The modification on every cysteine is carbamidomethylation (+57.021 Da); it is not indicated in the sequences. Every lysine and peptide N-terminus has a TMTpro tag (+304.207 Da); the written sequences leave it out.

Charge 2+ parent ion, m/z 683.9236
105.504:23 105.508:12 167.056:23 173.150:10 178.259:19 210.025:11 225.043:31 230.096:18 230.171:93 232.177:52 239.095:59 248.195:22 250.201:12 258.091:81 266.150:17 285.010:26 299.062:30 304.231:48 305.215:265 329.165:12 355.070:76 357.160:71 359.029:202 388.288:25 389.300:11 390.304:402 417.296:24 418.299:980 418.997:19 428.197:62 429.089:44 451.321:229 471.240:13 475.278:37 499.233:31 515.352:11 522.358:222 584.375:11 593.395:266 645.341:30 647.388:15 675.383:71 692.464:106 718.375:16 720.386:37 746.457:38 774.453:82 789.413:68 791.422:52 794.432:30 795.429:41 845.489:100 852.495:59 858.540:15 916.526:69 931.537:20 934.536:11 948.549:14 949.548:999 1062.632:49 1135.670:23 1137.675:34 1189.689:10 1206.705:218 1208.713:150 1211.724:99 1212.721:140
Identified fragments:
mz,ion
230.10,int(PC-CO)
258.09,int(PC)
305.22,tag ion
357.16,int(PCV)
390.30,a1
418.30,b1
428.20,int(PCVA)
451.32,y1
475.28,y6²⁺
499.23,int(PCVAA)
515.35,b2
522.36,y2
593.40,y3
647.39,a3
675.38,b3
692.46,y4
746.46,a4
774.45,b4
845.49,b5
852.50,y5
916.53,b6
949.55,y6
Putative peptide: LPCVAAK
Confidence: near certain, 99%
Chemical formula: C49[13C]14H109N11[15N]4O15S
Monoisotopic mass: 1365.8299 Da
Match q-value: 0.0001
Observed mass: 1365.833 Da

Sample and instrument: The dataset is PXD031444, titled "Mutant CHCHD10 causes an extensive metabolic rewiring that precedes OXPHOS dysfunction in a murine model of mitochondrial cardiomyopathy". Taxonomy: Mus musculus. Recorded for this sample: material: heart. Protease for the digest: trypsin. Instrument: Orbitrap Fusion Lumos; fragmentation: HCD.